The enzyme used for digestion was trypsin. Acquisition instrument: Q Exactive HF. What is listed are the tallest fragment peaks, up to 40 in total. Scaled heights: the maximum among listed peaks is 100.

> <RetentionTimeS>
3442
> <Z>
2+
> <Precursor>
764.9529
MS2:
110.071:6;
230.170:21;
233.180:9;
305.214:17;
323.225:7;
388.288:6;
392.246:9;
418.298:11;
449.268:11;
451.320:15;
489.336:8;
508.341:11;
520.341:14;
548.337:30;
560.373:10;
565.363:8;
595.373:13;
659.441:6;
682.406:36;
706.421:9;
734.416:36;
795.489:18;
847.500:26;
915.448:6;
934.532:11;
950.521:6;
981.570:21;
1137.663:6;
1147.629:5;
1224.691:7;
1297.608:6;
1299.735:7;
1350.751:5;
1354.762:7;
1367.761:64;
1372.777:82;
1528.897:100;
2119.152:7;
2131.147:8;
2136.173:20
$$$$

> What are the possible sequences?
(+304.21)-SGVWISSGK(+304.21)
Certainty: very strong, 99%
Next best: none found

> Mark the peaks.
y1 +K(+304.21) 451.320, y2 +G 508.341, y3 +S 595.373, y4 +S 682.406, y5 +I 795.489, y6 +W 981.570, y8 +GV 1137.663, b1 +(+304.21)-S 392.246, b2 +G 449.268, b3 +V 548.337, b4 +W 734.416, b5 +I 847.500, b6 +S 934.532, a3 520.341, a4 706.421, precursor 1528.897, cleaved tag 305.214